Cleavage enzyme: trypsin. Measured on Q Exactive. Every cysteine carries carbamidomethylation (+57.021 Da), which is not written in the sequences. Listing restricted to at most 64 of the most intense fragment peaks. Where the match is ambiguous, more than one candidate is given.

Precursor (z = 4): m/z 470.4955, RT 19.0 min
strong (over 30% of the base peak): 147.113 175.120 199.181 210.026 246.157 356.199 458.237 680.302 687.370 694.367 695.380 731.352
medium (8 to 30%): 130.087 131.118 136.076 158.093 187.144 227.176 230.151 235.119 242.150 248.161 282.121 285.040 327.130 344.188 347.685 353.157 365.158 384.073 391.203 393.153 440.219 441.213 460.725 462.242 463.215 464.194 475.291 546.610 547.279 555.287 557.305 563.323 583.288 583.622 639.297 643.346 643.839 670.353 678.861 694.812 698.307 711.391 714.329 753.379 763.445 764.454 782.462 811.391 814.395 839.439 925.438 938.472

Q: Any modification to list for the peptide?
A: The answer is no.

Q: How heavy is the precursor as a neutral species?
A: By the relation M = (m/z − 1.00728) × 4, M is 1877.953 Da.

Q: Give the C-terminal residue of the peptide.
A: It is lysine (K).

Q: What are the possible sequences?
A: IQSGHAPHINHPDNLTK
Probability correct: 99%

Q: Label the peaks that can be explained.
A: 147.113 = y1; 248.161 = y2; 475.291 = y4; 687.370 = y6; 344.188 = y6++; 938.472 = y8; 643.346 = y11++; 678.861 = y12++; 546.610 = y15+++; 242.150 = b2; 130.087 = y1-NH3; 230.151 = y2-H2O; 670.353 = y6-NH3; 811.391 = b8-NH3; 462.242 = b9-H2O++; 282.121 = internal SGH; 327.130 = internal PDN; 353.157 = internal SGHA; 440.219 = internal PDNL; 464.194 = internal NHPD

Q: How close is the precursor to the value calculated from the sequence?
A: The calculated m/z is 470.4947, so the error is +1.7 ppm.